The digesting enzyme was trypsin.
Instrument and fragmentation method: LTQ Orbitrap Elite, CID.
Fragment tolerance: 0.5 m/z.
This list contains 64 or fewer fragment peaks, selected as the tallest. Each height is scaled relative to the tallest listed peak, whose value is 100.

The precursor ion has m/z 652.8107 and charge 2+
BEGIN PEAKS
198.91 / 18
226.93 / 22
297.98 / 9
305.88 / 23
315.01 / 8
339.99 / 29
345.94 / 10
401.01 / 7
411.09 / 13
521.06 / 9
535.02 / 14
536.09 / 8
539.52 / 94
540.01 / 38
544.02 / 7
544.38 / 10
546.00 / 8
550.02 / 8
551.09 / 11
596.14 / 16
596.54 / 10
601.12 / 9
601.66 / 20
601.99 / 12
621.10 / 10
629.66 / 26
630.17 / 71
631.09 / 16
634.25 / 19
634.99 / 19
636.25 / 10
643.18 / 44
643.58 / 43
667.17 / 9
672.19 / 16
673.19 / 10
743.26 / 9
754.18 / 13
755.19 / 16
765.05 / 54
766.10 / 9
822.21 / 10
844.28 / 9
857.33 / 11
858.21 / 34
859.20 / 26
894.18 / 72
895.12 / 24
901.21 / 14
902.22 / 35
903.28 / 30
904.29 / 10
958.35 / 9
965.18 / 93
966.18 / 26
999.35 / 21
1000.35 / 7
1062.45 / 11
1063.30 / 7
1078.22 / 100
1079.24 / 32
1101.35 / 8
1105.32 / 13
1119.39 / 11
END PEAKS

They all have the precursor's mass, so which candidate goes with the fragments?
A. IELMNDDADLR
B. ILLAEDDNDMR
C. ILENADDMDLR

B = ILLAEDDNDMR. Count of matched b and y ions: 4 for A, 13 for B and 5 for C.

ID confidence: high, 99%
Matched peaks: 1078.22 -> y9 | 539.52 -> y9^2 | 965.18 -> y8 | 894.18 -> y7 | 765.05 -> y6 | 643.58 -> parent-H2O^2 | 1079.24 -> y9+i | 339.99 -> b3 | 966.18 -> y8+i | 895.12 -> y7+i | 305.88 -> y2 | 226.93 -> b2 | 999.35 -> b9 | 198.91 -> a2 | 596.14 -> y10^2 | 535.02 -> y4 | 411.09 -> b4 | 766.10 -> y6+i | 1000.35 -> b9+i